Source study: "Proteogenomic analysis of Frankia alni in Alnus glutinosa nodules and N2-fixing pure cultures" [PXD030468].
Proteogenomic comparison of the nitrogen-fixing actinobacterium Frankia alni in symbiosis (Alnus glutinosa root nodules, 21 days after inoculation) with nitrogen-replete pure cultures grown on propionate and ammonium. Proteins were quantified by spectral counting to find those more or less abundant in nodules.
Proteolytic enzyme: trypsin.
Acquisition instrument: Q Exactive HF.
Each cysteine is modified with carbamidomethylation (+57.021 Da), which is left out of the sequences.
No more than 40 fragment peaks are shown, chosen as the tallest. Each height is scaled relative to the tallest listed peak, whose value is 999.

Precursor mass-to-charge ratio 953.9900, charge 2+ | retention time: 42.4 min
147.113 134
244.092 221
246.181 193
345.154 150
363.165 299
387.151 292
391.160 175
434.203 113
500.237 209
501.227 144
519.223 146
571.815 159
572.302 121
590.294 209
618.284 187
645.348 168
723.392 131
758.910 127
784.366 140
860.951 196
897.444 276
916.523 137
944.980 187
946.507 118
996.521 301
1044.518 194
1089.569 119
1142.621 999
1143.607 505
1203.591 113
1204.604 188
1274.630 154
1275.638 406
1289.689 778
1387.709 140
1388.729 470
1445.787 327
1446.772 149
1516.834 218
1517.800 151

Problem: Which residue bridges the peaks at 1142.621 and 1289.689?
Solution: Observed difference: 147.068. Matching residue: phenylalanine (F). Residue mass: 147.068.

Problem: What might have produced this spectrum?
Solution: ADGFAGVFPEHKYEIVK (secure, 99%)

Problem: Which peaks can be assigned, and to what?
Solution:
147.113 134 y_1
244.092 221 b_3
246.181 193 y_2
345.154 150 ?
363.165 299 a_4
387.151 292 ?
391.160 175 b_4
434.203 113 ?
500.237 209 ?
501.227 144 ?
519.223 146 b_6
571.815 159 y_9 2+
572.302 121 ?
590.294 209 a_7
618.284 187 b_7
645.348 168 y_10 2+
723.392 131 y_12 2+
758.910 127 y_13 2+
784.366 140 internal PEHKYE
860.951 196 y_15 2+
897.444 276 ?
916.523 137 y_7
944.980 187 parent-H2O 2+
946.507 118 ?
996.521 301 ?
1044.518 194 ?
1089.569 119 ?
1142.621 999 y_9
1143.607 505 ?
1203.591 113 ?
1204.604 188 ?
1274.630 154 ?
1275.638 406 ?
1289.689 778 y_10
1387.709 140 ?
1388.729 470 ?
1445.787 327 y_12
1446.772 149 ?
1516.834 218 ?
1517.800 151 ?

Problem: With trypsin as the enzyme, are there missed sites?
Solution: Missed cleavage count: 1; located after K12.